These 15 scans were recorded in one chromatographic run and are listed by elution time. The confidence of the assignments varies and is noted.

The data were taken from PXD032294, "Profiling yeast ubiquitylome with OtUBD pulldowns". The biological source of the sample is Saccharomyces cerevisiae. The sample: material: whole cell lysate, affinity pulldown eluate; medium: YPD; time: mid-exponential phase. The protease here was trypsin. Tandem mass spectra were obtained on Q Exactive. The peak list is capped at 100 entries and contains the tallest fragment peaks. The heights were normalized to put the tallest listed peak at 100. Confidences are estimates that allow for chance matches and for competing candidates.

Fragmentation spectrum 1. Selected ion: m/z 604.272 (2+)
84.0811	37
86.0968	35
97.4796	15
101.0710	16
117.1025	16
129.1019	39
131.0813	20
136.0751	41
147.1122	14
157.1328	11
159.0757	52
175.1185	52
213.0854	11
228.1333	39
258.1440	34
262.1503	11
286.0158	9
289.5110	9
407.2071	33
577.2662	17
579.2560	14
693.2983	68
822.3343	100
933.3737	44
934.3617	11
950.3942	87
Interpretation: SAVQENGDTMR (confidence 99%)
Species: Saccharomyces cerevisiae
Precursor neutral mass: 1206.529 Da
Residues whose order the peaks leave open: S1-A2, G7-D8, T9-M10
Ions assigned: {"175.12": "y1", "407.21": "y3", "579.26": "y5", "693.30": "y6", "822.33": "y7", "950.39": "y8", "159.08": "b2", "258.14": "b3", "933.37": "y8-NH3", "131.08": "a2", "228.13": "int VQ", "101.07": "imm. Q"}

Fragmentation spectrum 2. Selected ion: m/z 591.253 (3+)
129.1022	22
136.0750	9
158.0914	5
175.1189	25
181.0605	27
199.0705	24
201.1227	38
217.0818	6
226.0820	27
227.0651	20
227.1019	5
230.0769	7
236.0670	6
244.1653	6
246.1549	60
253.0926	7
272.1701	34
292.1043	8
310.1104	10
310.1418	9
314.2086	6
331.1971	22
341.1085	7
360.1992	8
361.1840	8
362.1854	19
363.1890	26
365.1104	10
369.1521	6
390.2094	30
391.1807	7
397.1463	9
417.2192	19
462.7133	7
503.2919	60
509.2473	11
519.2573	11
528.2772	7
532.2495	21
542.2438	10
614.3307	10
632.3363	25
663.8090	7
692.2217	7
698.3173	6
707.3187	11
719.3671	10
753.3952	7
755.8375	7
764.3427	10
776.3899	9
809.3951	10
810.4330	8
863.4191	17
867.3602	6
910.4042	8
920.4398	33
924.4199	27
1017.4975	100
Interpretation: KHGFM(ox)SSNGDYDGANR (confidence 90%)
Species: Saccharomyces cerevisiae
Precursor neutral mass: 1770.737 Da
Residues whose order the peaks leave open: K1-N8, G9-Y11, A14-N15
Ions assigned: {"175.12": "y1", "360.20": "y3", "417.22": "y4", "532.25": "y5", "867.36": "y8", "158.09": "y1-NH3", "136.08": "imm. Y"}

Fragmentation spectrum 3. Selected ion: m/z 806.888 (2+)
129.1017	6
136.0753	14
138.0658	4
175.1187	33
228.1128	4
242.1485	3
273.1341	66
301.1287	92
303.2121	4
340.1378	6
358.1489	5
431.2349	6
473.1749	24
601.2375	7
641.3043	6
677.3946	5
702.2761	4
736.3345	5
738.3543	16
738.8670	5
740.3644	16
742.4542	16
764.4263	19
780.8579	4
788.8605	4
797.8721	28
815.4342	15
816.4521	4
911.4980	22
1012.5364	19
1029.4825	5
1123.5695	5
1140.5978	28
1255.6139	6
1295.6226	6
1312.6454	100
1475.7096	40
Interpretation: HYGDQTFSSSTVKR (confidence 99%)
Species: Saccharomyces cerevisiae
Precursor neutral mass: 1611.761 Da
Residues whose order the peaks leave open: S9-V12
Ions assigned: {"175.12": "y1", "303.21": "y2", "677.39": "y6", "764.43": "y7", "911.50": "y8", "1012.54": "y9", "1140.60": "y10", "1255.61": "y11", "1312.65": "y12", "1475.71": "y13", "738.35": "y13^2", "301.13": "b2", "358.15": "b3", "473.17": "b4", "601.24": "b5", "702.28": "b6", "1123.57": "y10-NH3", "1295.62": "y12-NH3", "340.14": "b3-H2O", "273.13": "a2", "797.87": "precursor-H2O^2", "136.08": "imm. Y"}

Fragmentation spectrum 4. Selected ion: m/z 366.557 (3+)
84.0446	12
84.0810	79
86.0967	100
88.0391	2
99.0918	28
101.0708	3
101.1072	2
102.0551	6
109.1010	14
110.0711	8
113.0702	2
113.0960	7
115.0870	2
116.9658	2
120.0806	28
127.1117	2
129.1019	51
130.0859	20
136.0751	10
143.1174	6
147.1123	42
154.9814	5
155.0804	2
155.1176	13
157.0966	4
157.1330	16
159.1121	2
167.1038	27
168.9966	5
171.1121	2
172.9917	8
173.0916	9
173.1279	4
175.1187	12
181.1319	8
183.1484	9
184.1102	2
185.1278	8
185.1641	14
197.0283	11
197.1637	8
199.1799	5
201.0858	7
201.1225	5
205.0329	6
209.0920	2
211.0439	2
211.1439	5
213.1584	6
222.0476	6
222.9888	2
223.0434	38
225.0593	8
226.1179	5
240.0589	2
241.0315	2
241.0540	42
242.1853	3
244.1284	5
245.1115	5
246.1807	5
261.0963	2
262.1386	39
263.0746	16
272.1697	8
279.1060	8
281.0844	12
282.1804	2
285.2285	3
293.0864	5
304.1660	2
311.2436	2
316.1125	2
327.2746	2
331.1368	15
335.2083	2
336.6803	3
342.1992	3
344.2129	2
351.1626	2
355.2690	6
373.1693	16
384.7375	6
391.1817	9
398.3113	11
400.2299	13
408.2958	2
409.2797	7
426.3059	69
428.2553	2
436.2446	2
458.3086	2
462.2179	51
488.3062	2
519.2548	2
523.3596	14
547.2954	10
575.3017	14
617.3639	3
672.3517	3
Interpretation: KILAPLAEDK (confidence 99%)
Species: Saccharomyces cerevisiae
Precursor neutral mass: 1096.649 Da
Residues whose order the peaks leave open: K1-I2
Ions assigned: {"147.11": "y1", "262.14": "y2", "391.18": "y3", "462.22": "y4", "575.30": "y5", "672.35": "y6", "336.68": "y6^2", "242.19": "b2", "355.27": "b3", "426.31": "b4", "523.36": "b5", "129.10": "y1-H2O", "130.09": "y1-NH3", "244.13": "y2-H2O", "245.11": "y2-NH3", "373.17": "y3-H2O", "408.30": "b4-H2O", "409.28": "b4-NH3", "101.11": "a1", "327.27": "a3", "398.31": "a4", "282.18": "int LAP", "316.11": "int AED", "84.04": "imm. E-H2O", "84.08": "imm. K-NH3", "86.10": "imm. L/I", "88.04": "imm. D", "102.06": "imm. E"}

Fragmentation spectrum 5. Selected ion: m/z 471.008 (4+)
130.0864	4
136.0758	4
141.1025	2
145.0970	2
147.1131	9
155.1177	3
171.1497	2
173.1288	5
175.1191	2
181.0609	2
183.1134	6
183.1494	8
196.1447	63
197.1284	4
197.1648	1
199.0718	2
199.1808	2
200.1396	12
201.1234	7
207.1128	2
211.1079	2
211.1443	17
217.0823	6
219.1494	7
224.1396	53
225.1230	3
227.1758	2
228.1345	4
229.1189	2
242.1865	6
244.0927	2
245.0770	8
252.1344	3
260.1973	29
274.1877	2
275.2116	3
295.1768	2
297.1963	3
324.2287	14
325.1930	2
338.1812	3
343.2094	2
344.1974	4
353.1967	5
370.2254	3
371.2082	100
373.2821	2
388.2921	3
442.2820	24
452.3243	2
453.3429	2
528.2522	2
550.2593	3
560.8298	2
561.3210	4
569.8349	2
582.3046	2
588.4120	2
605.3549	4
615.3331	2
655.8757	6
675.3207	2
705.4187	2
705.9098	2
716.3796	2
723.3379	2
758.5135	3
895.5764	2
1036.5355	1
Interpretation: NLDEVTAQDHAVTVLKK (confidence 90%)
Species: Saccharomyces cerevisiae
Precursor neutral mass: 1880.003 Da
Residues whose order the peaks leave open: N1-L2, D3-E4, Q8-D9, A11-V12, T13-V14
Ions assigned: {"147.11": "y1", "275.21": "y2", "388.29": "y3", "588.41": "y5", "758.51": "y7", "895.58": "y8", "569.83": "y10^2", "605.35": "y11^2", "655.88": "y12^2", "705.42": "y13^2", "228.13": "b2", "130.09": "y1-NH3", "560.83": "y10-H2O^2", "561.32": "y10-NH3^2", "211.11": "b2-NH3", "200.14": "a2"}

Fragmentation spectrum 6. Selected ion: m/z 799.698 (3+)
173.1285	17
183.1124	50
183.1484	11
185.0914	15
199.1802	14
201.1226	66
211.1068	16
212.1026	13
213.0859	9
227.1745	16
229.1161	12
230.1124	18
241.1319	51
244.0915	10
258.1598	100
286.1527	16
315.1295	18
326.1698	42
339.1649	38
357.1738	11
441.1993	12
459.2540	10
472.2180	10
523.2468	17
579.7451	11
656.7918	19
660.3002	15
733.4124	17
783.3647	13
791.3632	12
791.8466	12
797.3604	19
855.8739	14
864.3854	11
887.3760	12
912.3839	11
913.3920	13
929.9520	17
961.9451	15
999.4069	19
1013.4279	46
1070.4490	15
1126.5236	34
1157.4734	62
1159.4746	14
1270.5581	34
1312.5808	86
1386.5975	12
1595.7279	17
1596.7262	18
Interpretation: EVQTTQDPLDISASKTEEC(mmts)EK (confidence 90%)
Precursor neutral mass: 2396.072 Da
Residues whose order the peaks leave open: E1-V2, T4-Q6, P8-D10, K15-K21
Ions assigned: {"912.38": "y7", "999.41": "y8", "1070.45": "y9", "1157.47": "y10", "1270.56": "y11", "1595.73": "y14", "855.87": "y15^2", "229.12": "b2", "357.17": "b3", "211.11": "b2-H2O", "339.16": "b3-H2O", "441.20": "b4-NH3", "201.12": "a2", "326.17": "int DPL", "913.39": "y7+i", "1596.73": "y14+i"}

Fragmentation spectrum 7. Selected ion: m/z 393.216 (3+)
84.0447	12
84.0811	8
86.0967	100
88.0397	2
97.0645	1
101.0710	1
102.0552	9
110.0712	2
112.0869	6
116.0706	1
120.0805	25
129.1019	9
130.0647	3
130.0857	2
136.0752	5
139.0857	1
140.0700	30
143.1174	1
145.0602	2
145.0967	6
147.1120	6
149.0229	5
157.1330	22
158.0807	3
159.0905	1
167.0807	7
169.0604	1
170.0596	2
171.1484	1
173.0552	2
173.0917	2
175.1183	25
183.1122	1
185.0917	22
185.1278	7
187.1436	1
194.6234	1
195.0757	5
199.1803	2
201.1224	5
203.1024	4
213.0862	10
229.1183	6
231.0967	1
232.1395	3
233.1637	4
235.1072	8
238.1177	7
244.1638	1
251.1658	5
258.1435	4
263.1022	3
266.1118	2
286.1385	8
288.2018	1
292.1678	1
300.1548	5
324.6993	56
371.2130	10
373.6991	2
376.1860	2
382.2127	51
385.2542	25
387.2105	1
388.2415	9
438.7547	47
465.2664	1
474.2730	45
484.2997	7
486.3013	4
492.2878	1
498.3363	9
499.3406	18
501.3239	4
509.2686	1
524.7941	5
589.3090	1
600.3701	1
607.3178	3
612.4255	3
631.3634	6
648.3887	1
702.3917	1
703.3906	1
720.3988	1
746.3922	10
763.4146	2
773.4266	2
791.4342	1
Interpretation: ETALDFIGRR (confidence 99%)
Species: Saccharomyces cerevisiae
Precursor neutral mass: 1176.626 Da
Residues whose order the peaks leave open: G8-R9
Ions assigned: {"175.12": "y1", "388.24": "y3", "194.62": "y3^2", "501.32": "y4", "251.17": "y4^2", "648.39": "y5", "324.70": "y5^2", "763.41": "y6", "382.21": "y6^2", "438.75": "y7^2", "474.27": "y8^2", "524.79": "y9^2", "231.10": "b2", "371.21": "y3-NH3", "484.30": "y4-NH3", "631.36": "y5-NH3", "746.39": "y6-NH3", "373.70": "y6-NH3^2", "465.27": "y8-H2O^2", "213.09": "b2-H2O", "102.06": "a1", "203.10": "a2", "387.21": "precursor-H2O^3", "145.10": "int TA-CO", "157.13": "int AL-CO", "173.09": "int TA", "185.13": "int AL", "201.12": "int LD-CO", "229.12": "int LD", "235.11": "int DF-CO", "263.10": "int DF", "300.15": "int ALD", "376.19": "int LDF", "84.04": "imm. E-H2O", "86.10": "imm. L/I", "88.04": "imm. D", "112.09": "imm. R-NH3", "120.08": "imm. F"}

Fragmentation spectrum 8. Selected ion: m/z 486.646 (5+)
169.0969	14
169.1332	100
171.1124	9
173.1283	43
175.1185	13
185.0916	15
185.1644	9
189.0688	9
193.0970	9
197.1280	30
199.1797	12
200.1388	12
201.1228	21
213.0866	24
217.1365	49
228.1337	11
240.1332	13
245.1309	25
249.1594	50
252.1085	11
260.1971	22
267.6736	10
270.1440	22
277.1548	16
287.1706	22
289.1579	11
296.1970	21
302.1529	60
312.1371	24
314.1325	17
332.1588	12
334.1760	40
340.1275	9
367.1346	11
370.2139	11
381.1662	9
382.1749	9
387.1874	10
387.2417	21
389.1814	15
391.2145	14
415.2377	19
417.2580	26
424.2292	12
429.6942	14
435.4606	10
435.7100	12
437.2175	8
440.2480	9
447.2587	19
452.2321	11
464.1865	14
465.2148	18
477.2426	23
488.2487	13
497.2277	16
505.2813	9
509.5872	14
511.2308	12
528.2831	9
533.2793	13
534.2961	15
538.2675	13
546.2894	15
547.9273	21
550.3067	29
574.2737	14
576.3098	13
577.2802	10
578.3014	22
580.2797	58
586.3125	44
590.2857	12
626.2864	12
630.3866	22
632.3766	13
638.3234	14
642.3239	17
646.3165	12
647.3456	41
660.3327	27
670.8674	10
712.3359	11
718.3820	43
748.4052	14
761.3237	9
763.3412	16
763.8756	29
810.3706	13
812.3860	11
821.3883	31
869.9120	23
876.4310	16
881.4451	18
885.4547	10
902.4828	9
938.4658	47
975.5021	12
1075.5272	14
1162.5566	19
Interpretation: LMGLYLPDGGHLSHGYATENRK (confidence 99%)
Species: Saccharomyces cerevisiae
Precursor neutral mass: 2428.194 Da
Residues whose order the peaks leave open: L1-M2, G9-H11, T18-E19, N20-K22
Ions assigned: {"417.26": "y3", "647.35": "y5", "718.38": "y6", "240.13": "y6^3", "881.45": "y7", "938.47": "y8", "1075.53": "y9", "538.27": "y9^2", "1162.56": "y10", "638.32": "y11^2", "763.88": "y14^2", "509.59": "y14^3", "821.39": "y15^2", "547.93": "y15^3", "869.91": "y16^2", "580.28": "y16^3", "245.13": "b2", "302.15": "b3", "415.24": "b4", "578.30": "b5", "528.28": "y4-H2O", "812.39": "y15-H2O^2", "885.45": "b8-H2O", "217.14": "a2", "387.24": "a4", "550.31": "a5", "252.11": "int GGH", "334.18": "int GLY", "367.13": "int DGGH", "447.26": "int GLYL", "464.19": "int PDGGH", "465.21": "int MGLY"}

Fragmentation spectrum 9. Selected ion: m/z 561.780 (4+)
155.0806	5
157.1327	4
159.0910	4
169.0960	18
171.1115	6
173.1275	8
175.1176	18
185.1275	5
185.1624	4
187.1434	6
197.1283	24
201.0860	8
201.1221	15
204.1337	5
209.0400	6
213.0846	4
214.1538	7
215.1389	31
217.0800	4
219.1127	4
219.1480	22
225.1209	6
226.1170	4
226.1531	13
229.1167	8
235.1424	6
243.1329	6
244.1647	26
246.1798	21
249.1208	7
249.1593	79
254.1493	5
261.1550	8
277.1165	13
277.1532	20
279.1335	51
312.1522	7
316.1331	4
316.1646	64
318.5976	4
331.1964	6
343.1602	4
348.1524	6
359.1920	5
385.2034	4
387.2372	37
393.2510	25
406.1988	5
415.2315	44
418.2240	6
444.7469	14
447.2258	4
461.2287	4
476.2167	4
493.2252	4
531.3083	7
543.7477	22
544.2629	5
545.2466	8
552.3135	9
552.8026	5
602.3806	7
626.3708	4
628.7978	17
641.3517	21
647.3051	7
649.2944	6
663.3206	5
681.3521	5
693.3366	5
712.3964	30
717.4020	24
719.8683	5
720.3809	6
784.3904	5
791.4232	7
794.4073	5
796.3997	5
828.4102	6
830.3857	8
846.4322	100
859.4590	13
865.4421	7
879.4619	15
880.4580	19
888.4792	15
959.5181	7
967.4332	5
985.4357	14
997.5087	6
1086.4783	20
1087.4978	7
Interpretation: KAALEAGAFEAVTSNHWAEGGK (confidence 90%)
Species: Saccharomyces cerevisiae
Precursor neutral mass: 2243.091 Da
Residues whose order the peaks leave open: K1-G7, A11-V12, S14-H16, A18-E19, G21-K22
Ions assigned: {"204.13": "y2", "261.16": "y3", "461.23": "y5", "647.31": "y6", "985.44": "y9", "493.23": "y9^2", "1086.48": "y10", "543.75": "y10^2", "628.80": "y12^2", "693.34": "y13^2", "641.35": "b7", "712.40": "b8", "859.46": "b9", "967.43": "y9-H2O", "254.15": "b3-NH3", "159.09": "imm. W"}

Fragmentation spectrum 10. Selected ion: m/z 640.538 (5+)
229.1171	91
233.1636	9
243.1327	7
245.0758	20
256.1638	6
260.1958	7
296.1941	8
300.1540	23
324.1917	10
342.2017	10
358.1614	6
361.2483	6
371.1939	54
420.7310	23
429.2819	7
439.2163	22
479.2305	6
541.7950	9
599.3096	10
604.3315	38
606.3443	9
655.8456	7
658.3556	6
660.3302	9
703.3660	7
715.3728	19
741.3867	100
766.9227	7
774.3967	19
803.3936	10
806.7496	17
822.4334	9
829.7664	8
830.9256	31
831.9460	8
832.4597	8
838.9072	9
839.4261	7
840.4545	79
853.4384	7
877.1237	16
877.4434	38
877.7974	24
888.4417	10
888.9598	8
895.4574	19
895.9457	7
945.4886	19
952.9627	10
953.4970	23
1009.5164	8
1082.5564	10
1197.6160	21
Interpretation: EVLDIAAAHVRPGITTDELDEIVHNETIK (confidence 90%)
Species: Saccharomyces cerevisiae
Precursor neutral mass: 3197.654 Da
Residues whose order the peaks leave open: E1-V2, D4-I5, A8-E18, E21-I22, N25-E26, I28-K29
Ions assigned: {"260.20": "y2", "361.25": "y3", "604.33": "y5", "741.39": "y6", "371.19": "y6^2", "840.45": "y7", "420.73": "y7^2", "541.80": "y9^2", "1197.62": "y10", "599.31": "y10^2", "655.85": "y11^2", "829.77": "y22^3", "853.44": "y23^3", "877.12": "y24^3", "229.12": "b2", "342.20": "b3", "822.43": "y7-H2O", "324.19": "b3-H2O", "439.22": "b4-H2O", "243.13": "int EL", "245.08": "int DE", "256.16": "int IAA", "300.15": "int DIA", "358.16": "int DEL"}

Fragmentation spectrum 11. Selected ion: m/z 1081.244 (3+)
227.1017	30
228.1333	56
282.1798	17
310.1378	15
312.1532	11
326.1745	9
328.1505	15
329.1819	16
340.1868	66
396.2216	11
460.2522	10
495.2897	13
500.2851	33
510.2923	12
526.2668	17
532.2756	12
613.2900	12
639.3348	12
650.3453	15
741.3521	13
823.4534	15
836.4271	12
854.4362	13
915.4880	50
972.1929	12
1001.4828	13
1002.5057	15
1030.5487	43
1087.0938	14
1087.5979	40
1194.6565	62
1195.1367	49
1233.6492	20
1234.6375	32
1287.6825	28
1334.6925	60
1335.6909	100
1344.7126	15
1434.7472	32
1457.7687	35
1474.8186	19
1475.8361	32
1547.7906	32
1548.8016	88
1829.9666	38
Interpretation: INTPELWSQIGTAQLDGLRIPDAIESYIK (confidence 90%)
Species: Saccharomyces cerevisiae
Precursor neutral mass: 3240.710 Da
Residues whose order the peaks leave open: I1-N2, P4-L6, S8-Q9, G11-D16, G17-D22, A23-I24, S26-K29
Ions assigned: {"510.29": "y4", "639.33": "y5", "823.45": "y7", "1474.82": "y13", "1030.55": "y19^2", "1087.09": "y20^2", "1194.66": "y22^2", "1287.68": "y23^2", "228.13": "b2", "329.18": "b3", "854.44": "b7", "1335.69": "y24-NH3^2", "312.15": "b3-NH3", "650.35": "b6-H2O", "836.43": "b7-H2O", "310.14": "int TPE-H2O", "328.15": "int TPE", "340.19": "int PEL", "526.27": "int PELW", "741.35": "int PELWSQ"}

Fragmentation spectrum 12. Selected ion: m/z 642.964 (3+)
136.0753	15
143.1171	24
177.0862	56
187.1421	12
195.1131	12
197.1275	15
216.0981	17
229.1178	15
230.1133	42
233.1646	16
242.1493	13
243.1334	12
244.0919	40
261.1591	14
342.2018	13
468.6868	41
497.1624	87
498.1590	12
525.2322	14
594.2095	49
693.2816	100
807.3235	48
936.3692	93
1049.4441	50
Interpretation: HDEDPVNELVELMTQSA (confidence 90%)
Species: Saccharomyces cerevisiae
Precursor neutral mass: 1925.870 Da
Residues whose order the peaks leave open: H1-D4, V10-Q15, S16-A17
Ions assigned: {"177.09": "y2", "497.16": "b4", "594.21": "b5", "693.28": "b6", "807.32": "b7", "936.37": "b8", "468.69": "b8^2", "1049.44": "b9", "525.23": "b9^2", "197.13": "int PV", "216.10": "int QS", "229.12": "int VE", "230.11": "int TQ", "243.13": "int EL", "244.09": "int NE", "342.20": "int ELV"}

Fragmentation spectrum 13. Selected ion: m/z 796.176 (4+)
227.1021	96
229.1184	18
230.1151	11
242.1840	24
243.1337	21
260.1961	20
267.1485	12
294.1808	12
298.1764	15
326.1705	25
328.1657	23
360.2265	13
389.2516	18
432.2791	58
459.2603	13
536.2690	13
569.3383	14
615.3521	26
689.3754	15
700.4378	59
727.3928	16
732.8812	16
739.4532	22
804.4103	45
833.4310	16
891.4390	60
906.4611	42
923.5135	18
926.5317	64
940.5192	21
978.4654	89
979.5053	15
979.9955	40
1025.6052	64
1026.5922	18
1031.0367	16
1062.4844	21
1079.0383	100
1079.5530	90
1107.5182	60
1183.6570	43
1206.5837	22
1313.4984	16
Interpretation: LKFPTLPEVPTFFAEILTDRGDFDTAIK (confidence 90%)
Species: Saccharomyces cerevisiae
Precursor neutral mass: 3180.675 Da
Residues whose order the peaks leave open: L1-K2, P4-T5, P7-E8, P10-T11, F13-E15, I16-D24, T25-A26, I27-K28
Ions assigned: {"260.20": "y2", "432.28": "y4", "732.88": "y13^2", "906.46": "y16^2", "980.00": "y17^2", "1079.04": "y19^2", "242.18": "b2", "389.25": "b3", "294.18": "b5^2", "700.44": "b6", "926.53": "b8", "1025.61": "b9", "569.34": "b5-H2O", "298.18": "int VPT", "326.17": "int PEV", "459.26": "int FPTL"}

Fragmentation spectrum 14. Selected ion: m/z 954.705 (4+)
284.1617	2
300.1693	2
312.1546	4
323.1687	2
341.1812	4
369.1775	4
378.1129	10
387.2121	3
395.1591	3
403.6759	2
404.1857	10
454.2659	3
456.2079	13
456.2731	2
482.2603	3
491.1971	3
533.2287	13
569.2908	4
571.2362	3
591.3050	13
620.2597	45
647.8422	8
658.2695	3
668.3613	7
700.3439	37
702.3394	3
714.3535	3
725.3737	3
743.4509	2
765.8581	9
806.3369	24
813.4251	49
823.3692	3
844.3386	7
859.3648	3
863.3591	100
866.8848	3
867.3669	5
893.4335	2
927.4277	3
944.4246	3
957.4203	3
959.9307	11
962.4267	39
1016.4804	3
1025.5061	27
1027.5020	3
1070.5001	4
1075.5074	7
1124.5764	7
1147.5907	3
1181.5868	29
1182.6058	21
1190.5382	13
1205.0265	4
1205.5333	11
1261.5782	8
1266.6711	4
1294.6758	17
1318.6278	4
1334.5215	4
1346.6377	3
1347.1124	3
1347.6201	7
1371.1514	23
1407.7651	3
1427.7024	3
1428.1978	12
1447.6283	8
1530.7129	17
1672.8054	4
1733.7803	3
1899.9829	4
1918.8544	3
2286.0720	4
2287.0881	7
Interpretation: VMRPTDIPDVGLLC(mmts)DLLWSDPDKDIVGWSENDR (confidence 99%)
Species: Saccharomyces cerevisiae
Precursor neutral mass: 3814.791 Da
Residues whose order the peaks leave open: V1-R3, P4-D6, P8-D9, C14-L16, P21-D22, N31-R33
Ions assigned: {"404.19": "y3", "533.23": "y4", "620.26": "y5", "806.34": "y6", "403.68": "y6^2", "863.36": "y7", "962.43": "y8", "1075.51": "y9", "1190.54": "y10", "1318.63": "y11", "1530.71": "y13", "765.86": "y13^2", "823.37": "y14^2", "866.88": "y15^2", "1918.85": "y16", "959.93": "y16^2", "1016.48": "y17^2", "1205.03": "y20^2", "1261.58": "y21^2", "1346.64": "y23^2", "387.21": "b3", "700.34": "b6", "813.43": "b7", "1025.51": "b9", "1124.58": "b10", "1181.59": "b11", "591.31": "b11^2", "1294.68": "b12", "647.84": "b12^2", "1407.77": "b13", "2286.07": "b20", "1371.15": "b24^2", "1427.70": "b25^2", "395.16": "y6-NH3^2", "944.42": "y8-H2O", "284.16": "b5-H2O^2", "300.17": "int LW", "312.15": "int PDV", "341.18": "int PDK", "369.18": "int PDVG", "378.11": "int LC(mmts)D", "456.21": "int DPDK", "482.26": "int PDVGL", "491.20": "int LLC(mmts)D", "569.29": "int PDKDI", "668.36": "int PDKDIV", "2287.09": "b20+i"}

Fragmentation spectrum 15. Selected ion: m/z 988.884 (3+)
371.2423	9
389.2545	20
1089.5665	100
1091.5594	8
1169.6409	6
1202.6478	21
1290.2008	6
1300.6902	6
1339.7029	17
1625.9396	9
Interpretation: KFLPAADALLEMIVLHLPSPVTAQAYR (confidence 60%)
Precursor neutral mass: 2963.630 Da
Ions assigned: {"1089.57": "y10", "1202.65": "y11", "1339.70": "y12", "389.25": "b3", "1169.64": "b11", "1300.69": "b12", "1625.94": "b15", "371.24": "b3-H2O"}